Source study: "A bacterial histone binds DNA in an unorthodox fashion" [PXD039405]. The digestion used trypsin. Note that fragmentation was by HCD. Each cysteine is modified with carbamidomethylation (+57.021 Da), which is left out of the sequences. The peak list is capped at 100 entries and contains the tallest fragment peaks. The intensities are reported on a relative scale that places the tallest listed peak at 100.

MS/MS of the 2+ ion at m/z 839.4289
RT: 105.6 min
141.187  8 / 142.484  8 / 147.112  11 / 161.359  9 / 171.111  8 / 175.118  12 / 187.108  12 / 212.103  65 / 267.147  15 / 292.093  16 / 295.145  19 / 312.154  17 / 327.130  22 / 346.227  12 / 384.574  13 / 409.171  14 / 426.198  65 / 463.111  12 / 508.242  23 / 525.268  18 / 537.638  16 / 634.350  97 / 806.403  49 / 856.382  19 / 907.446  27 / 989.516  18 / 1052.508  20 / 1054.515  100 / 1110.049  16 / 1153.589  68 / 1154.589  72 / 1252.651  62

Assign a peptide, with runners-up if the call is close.
NPDVVVFTGN[Deamidated]SVSSVR
Probability correct: 98%
Competing matches: n/a

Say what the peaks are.
175.118 -> y_1; 187.108 -> int. SV; 212.103 -> b_2; 312.154 -> int. PDV; 327.130 -> b_3; 409.171 -> b_4-NH3; 426.198 -> b_4; 508.242 -> b_5-NH3; 525.268 -> b_5; 634.350 -> y_6; 806.403 -> y_8; 907.446 -> y_9; 1054.515 -> y_10; 1153.589 -> y_11; 1154.589 -> y_11 iso1; 1252.651 -> y_12